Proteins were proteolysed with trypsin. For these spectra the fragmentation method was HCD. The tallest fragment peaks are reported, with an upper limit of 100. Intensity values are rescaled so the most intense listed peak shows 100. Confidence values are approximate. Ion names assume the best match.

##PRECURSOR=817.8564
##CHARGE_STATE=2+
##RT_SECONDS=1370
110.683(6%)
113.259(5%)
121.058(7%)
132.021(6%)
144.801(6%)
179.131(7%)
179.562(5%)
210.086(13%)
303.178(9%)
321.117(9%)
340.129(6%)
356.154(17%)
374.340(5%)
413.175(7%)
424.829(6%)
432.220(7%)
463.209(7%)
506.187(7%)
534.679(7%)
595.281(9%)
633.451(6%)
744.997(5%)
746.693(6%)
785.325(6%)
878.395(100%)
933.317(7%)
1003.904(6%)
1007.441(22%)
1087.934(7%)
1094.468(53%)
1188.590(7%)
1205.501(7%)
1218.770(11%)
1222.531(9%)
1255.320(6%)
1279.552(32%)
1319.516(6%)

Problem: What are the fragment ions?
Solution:
m/z 303.178: y2
m/z 432.220: y3
m/z 595.281: y4
m/z 878.395: y7
m/z 1007.441: y8
m/z 1094.468: y9
m/z 1222.531: y10
m/z 1279.552: y11
m/z 356.154: b3
m/z 413.175: b4
m/z 1205.501: y10-NH3
m/z 210.086: b2-H2O

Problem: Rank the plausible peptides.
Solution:
1. [Acetyl]-QGQGQSEPGEYEQR (almost certain)

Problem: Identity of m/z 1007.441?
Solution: Ion: y8. m/z: 1007.441. Corresponds to the last 8 residues (EPGEYEQR), charge 1+.